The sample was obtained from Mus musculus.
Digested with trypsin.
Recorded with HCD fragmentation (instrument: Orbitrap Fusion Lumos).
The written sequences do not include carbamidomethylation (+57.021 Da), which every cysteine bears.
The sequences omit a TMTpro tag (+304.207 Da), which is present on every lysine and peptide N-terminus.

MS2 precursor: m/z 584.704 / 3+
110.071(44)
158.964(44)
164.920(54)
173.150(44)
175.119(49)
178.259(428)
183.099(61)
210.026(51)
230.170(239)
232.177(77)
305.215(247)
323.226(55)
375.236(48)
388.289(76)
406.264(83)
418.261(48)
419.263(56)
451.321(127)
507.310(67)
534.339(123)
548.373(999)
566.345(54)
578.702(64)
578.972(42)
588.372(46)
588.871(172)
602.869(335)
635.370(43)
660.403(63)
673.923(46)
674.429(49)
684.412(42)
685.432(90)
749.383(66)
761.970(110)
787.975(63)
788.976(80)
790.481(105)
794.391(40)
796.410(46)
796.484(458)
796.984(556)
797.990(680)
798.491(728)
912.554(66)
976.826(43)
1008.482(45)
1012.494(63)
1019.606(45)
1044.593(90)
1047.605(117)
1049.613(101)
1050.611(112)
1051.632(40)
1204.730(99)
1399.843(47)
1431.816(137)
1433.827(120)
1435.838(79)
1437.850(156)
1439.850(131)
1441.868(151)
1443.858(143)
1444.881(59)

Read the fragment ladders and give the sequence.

Charge 3+ and m/z 584.704 put the neutral mass of the precursor at 1751.090 Da.

y series, read from the C-terminus, starting from water plus a proton (19.018):
y1 451.321: +432.303 = K(+304.21)
y2 548.373: +97.052 = P
y3 685.432: +137.059 = H
MH+ - last y ion: 1066.67 = residues left unassigned

b ladder, read from the N-terminal end, beginning with a proton (1.007):
b1 406.264: +405.257 = T with the terminal +304.21
b2 507.310: +101.046 = T
b3 635.370: +128.060 = Q
b5 1204.730: +569.360 = a gap that could be H + K(+304.21)
Delta mass, final b ion to full peptide (MH+ minus water): 529.36 = a gap that could be K(+304.21) + P

The complement of y 685.432 lies 432.30 from b 635.370: K(+304.21)

With a calculated mass of 1751.088 Da, TTQKHPK is the matched peptide.

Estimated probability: 0.99
Ions assigned: H immonium at 110.071, intact tag at 305.215, b1 at 406.264, y1 at 451.321, b2 at 507.310, b4(2+) at 534.339, y2 at 548.373, prec-H2O(3+) at 578.702, b5(2+) at 602.869, b3 at 635.370, y6(2+) at 673.923, y6(2+) iso1 at 674.429, y3 at 685.432, b5 at 1204.730